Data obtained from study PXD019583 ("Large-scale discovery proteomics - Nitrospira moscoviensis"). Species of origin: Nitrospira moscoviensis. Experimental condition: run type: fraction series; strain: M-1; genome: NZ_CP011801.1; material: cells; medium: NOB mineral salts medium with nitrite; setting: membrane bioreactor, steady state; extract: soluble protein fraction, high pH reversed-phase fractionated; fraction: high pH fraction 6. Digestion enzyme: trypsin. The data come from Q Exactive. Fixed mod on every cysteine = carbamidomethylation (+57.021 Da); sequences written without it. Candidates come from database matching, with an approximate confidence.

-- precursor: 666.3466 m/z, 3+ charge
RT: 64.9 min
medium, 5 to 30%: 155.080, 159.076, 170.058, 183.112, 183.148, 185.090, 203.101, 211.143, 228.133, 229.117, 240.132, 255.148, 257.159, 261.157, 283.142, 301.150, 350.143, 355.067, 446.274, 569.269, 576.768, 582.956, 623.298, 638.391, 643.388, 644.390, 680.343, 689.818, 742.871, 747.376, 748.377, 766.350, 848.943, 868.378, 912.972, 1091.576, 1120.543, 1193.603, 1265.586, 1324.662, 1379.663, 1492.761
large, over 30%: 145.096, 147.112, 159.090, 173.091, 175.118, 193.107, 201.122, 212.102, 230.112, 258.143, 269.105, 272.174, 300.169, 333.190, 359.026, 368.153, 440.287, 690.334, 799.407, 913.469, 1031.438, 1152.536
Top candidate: ATGAVICLHRDDLELWK
How sure: 0.99
Modifications: only the fixed ones
Theoretical neutral mass: 1996.0200 Da
Intensity explained: 37%
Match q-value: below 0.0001
Precursor neutral mass: 1996.018 Da
Labelled peaks: 147.112 y1, 159.090 immonium W, 212.102 b3-H2O, 145.096 a2, 799.407 y12²⁺, 333.190 y2, 230.112 b3, 173.091 b2, 913.469 y15²⁺ M+1, 446.274 y3, 155.080 b2-H2O, 742.871 y11²⁺, 912.972 y15²⁺, 228.133 internal GAV, 301.150 b4, 1193.603 y9-H2O, 283.142 b4-H2O, 848.943 y13²⁺